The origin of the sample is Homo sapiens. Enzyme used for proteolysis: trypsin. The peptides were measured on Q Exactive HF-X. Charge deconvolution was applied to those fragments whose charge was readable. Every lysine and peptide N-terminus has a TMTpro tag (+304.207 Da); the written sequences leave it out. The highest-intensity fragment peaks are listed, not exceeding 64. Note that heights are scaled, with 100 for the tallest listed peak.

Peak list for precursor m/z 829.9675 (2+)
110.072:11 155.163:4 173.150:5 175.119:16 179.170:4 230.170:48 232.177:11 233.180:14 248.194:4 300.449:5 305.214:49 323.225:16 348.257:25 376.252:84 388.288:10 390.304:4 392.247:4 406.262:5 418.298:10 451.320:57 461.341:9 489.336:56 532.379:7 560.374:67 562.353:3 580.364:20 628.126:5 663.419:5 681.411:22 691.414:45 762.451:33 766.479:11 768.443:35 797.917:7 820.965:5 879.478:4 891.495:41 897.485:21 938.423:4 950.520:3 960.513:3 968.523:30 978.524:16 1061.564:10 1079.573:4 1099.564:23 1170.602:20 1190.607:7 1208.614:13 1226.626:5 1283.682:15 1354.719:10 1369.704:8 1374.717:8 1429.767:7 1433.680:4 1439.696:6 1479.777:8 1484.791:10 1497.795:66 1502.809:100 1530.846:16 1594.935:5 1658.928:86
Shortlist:
#1 ALAMAESTEK | 99%
Theoretical neutral mass: 1657.9206 Da | Precursor mass error: -0.1 ppm | Intensity explained: 65% | Bonds covered: 9 of 9
Ions assigned:
451.32 y1 +K
580.36 y2 +E
681.41 y3 +T
768.44 y4 +S
897.49 y5 +E
968.52 y6 +A
1099.56 y7 +M
1170.60 y8 +A
1283.68 y9 +L
376.25 b1 +A
489.34 b2 +L
560.37 b3 +A
691.41 b4 +M
762.45 b5 +A
891.50 b6 +E
978.52 b7 +S
1079.57 b8 +T
1208.61 b9 +E
562.35 y2-H2O
879.48 y5-H2O
950.52 y6-H2O
960.51 b7-H2O
1061.56 b8-H2O
1190.61 b9-H2O
348.26 a1
461.34 a2
532.38 a3
663.42 a4
820.97 prec-H2O++
1658.93 prec
305.21 intact tag